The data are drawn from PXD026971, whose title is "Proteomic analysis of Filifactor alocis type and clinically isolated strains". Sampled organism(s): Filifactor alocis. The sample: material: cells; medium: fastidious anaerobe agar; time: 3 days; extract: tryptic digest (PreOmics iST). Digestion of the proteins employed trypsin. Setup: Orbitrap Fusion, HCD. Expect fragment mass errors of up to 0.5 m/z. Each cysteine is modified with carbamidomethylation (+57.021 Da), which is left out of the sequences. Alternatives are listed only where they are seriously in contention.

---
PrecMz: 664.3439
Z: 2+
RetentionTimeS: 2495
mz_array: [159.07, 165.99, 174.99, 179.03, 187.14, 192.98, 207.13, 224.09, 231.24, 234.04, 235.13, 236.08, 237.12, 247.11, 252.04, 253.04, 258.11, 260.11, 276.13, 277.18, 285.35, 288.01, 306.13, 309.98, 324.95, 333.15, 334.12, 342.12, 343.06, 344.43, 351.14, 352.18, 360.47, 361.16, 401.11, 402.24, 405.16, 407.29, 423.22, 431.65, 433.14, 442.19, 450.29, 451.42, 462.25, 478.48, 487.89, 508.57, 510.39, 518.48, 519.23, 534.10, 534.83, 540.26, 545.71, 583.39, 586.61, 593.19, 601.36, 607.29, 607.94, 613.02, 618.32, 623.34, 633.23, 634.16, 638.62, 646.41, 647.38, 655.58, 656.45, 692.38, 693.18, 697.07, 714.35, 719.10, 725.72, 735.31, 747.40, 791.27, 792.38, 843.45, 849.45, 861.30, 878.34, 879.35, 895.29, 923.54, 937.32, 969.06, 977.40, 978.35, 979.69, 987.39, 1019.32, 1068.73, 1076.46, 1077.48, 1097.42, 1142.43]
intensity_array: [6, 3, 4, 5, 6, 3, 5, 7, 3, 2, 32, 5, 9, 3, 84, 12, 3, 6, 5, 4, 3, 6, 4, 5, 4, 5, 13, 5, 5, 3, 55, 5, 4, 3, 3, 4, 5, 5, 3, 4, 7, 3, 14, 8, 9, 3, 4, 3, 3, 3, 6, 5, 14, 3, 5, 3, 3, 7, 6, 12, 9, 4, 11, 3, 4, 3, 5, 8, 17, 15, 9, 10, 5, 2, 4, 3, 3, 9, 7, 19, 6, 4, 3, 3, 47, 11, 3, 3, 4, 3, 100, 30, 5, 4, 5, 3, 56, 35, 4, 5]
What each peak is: y(1) +R 174.99, y(2) +T 276.13, y(3) +E 405.16, y(4) +G 462.25, y(5) +M 593.19, y(6) +V 692.38, y(7) +V 791.27, y(8) +S 878.34, y(9) +V 977.40, y(10) +V 1076.46, y(11)(2+) +H 607.29, b(2) +NH 252.04, b(3) +V 351.14, b(4) +V 450.29, b(7) +SVV 735.31, b(9) +MG 923.54, y(2)-H2O 258.11, y(8)-NH3 861.30, b(2)-H2O 234.04, b(2)-NH3 235.13, b(3)-H2O 333.15, b(3)-NH3 334.12, b(4)-NH3 433.14, b(5)-H2O 519.23, b(6)-H2O 618.32, b(8)-NH3 849.45, a(2) 224.09, precursor-H2O(2+) 655.58, b(3) M+1 352.18, y(7) M+1 792.38, y(8) M+1 879.35, y(9) M+1 978.35, y(10) M+1 1077.48
Candidate sequences:
#1 NHVVSVVMGETR, 99%
Modifications: none | Calculated mass: 1326.6714 Da | Backbone bonds with an ion: 11 of 11 | Protein match: UspA domain-containing protein (HMPREF0389_00492, D6GSD4) | Position in protein: 86-97 | Observed mass: 1326.673 Da | Stretches of unproven order: none